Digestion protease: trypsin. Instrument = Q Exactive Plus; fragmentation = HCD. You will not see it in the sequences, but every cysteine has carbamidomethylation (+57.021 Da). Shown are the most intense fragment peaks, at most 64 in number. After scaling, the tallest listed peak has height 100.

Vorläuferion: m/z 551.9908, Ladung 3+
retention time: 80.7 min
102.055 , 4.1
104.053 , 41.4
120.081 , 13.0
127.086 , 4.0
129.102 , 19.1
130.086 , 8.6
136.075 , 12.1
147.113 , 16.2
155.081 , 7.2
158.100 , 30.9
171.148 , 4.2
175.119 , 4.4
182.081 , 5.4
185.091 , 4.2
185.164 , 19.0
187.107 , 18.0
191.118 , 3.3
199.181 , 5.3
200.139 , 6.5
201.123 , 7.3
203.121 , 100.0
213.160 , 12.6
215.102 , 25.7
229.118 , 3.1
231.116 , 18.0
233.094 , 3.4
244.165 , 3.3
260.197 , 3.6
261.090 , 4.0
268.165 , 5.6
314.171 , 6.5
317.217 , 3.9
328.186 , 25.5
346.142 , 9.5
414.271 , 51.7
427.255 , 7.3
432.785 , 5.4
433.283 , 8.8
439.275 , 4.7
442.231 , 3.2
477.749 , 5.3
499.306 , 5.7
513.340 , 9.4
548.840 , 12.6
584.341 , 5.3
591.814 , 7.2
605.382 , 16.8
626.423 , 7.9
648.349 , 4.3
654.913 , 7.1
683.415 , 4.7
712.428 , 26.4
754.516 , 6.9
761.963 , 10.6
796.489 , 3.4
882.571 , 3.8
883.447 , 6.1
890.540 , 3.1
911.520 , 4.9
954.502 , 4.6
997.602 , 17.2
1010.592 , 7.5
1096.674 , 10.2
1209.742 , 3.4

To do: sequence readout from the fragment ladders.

Converting the precursor at m/z 551.9908 (3+) to neutral mass gives 1652.951 Da.

y ladder, read from the C-terminal end, beginning with water plus a proton (19.018):
y1 147.113: +128.095 = K
y2 260.197: +113.084 = L/I
y3 317.217: +57.020 = G
y4 414.271: +97.054 = P
y5 513.340: +99.069 = V
y6 626.423: +113.083 = L/I
y7 754.516: +128.093 = K
y8 882.571: +128.055 = Q
y9 997.602: +115.031 = D
y10 1096.674: +99.072 = V
MH+ minus the last y ion: 557.28 = a gap (residues unknown)

From the N-terminus, the b series, with one proton (1.007) as its origin:
b2 231.116: +230.109 = possibly E + T, or M + V
b3 346.142: +115.026 = D

Across the two ladders, b 346.142 to the complement of y 1096.674: 212.15 = possibly L/I + V

The steps fix <gap 230.109>D<gap 212.15>VDQKLVPGLK, where a mass stands for residues that they leave open. Any L could be I.

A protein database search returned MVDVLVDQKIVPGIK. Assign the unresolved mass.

230.109: MV, 230.109 by calculation
212.15: VL, 212.152 by calculation
Whole peptide: calculated 1652.954 Da, measured 1652.951.

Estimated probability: 0.99
What each peak is:
203.121  a2
414.271  y4
104.053  imm. M
712.428  y13^2+
215.102  int. VD
328.186  int. DVL
129.102  y1-H2O
185.164  int. VL-CO
187.107  int. VD-CO
231.116  b2
997.602  y9
605.382  y11^2+
147.113  y1
548.840  y10^2+
213.160  int. VL
761.963  y14^2+
1096.674  y10
346.142  b3
513.340  y5
433.283  y8-NH3^2+
130.086  y1-NH3
626.423  y6
427.255  int. VDVL
155.081  int. PG
654.913  y12^2+
754.516  y7
314.171  int. VDV
499.306  y9^2+
268.165  int. PGI
127.086  int. PG-CO
317.217  y3
882.571  y8
260.197  y2